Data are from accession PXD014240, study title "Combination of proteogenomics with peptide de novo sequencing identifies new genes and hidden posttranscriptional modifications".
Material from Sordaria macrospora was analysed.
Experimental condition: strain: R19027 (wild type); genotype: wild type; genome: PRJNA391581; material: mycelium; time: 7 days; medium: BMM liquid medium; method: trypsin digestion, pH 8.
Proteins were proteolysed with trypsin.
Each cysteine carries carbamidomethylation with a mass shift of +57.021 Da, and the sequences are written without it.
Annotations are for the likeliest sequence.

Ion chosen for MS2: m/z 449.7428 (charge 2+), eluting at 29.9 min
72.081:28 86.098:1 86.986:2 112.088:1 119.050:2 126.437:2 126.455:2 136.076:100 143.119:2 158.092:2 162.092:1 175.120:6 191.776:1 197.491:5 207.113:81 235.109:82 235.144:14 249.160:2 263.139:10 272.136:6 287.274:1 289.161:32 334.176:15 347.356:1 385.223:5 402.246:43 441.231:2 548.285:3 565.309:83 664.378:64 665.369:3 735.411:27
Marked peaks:
* 175.12 = y1
* 289.16 = y3
* 402.25 = y4
* 565.31 = y5
* 664.38 = y6
* 735.41 = y7
* 235.11 = b2
* 334.18 = b3
* 158.09 = y1-NH3
* 272.14 = y3-NH3
* 385.22 = y4-NH3
* 548.29 = y5-NH3
* 207.11 = a2
* 441.23 = precursor-NH3 2+
* 235.14 = internal VY-CO
* 263.14 = internal VY
* 72.08 = V immonium
* 86.10 = L/I immonium
* 112.09 = R-NH3 immonium
* 136.08 = Y immonium
Putative peptide: YAVYIGGR
Posterior probability: 0.99
Formula: C42H63N11O11
Monoisotopic mass: 897.4709 Da
Precursor error: +0.2 ppm
Intensity explained: 96%
Bond coverage: 6 of 7
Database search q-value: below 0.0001
Taxon: Sordaria macrospora
Measured neutral mass: 897.471 Da
Order not shown by the fragments: none